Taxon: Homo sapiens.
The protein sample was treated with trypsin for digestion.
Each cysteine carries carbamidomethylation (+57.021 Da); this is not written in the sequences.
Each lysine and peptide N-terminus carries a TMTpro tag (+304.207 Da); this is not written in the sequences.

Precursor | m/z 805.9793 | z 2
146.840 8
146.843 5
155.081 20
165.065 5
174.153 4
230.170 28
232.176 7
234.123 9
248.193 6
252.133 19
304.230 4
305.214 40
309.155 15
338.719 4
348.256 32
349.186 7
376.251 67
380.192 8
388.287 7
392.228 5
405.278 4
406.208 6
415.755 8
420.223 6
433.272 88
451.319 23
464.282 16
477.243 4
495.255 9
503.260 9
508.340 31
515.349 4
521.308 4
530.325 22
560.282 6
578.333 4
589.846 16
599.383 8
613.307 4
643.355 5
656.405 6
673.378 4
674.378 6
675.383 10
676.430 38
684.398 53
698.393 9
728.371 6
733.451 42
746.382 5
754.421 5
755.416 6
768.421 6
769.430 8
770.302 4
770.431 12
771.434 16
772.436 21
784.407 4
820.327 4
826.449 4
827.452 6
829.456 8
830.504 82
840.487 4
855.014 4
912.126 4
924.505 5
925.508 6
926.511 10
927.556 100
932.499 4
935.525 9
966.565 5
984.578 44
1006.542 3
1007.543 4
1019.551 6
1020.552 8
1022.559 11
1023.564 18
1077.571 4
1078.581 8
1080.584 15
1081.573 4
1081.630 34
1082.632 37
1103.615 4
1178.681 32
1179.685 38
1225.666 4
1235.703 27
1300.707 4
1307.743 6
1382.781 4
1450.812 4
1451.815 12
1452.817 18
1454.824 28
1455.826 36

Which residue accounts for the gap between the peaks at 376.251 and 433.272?
Measured gap 57.021 versus residue mass 57.021: a match to glycine (G).

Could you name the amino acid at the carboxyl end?
Lysine [K].

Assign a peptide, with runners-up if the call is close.
AGPPGPPGPAGK (confident, 99%)

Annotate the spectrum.
int(GP): 155.081
int(GPP): 252.133
intact tag: 305.214
int(GPPG): 309.155
a1: 348.256
int(PPGP): 349.186
b1: 376.251
int(PGPAG): 380.192
a2: 405.278
int(PGPPG): 406.208
y6²⁺: 415.755
int(PPGPA): 420.223
b2: 433.272
y1: 451.319
y7²⁺: 464.282
int(PPGPAG): 477.243
int(PPGPPG): 503.260
y2: 508.340
b3: 530.325
y10²⁺: 589.846
a5: 656.405
y4: 676.430
b5: 684.398
y5: 733.451
y6: 830.504
y7: 927.556
b8: 935.525
y8: 984.578
y9: 1081.630
y9 isotope: 1082.632
b10: 1103.615
y10: 1178.681
y10 isotope: 1179.685
y11: 1235.703

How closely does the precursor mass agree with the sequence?
The calculated m/z comes out at 805.9791, for an error of +0.2 ppm.

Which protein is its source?
Collagen alpha-1(I) chain (COL1A1, P02452), residues 892 to 903.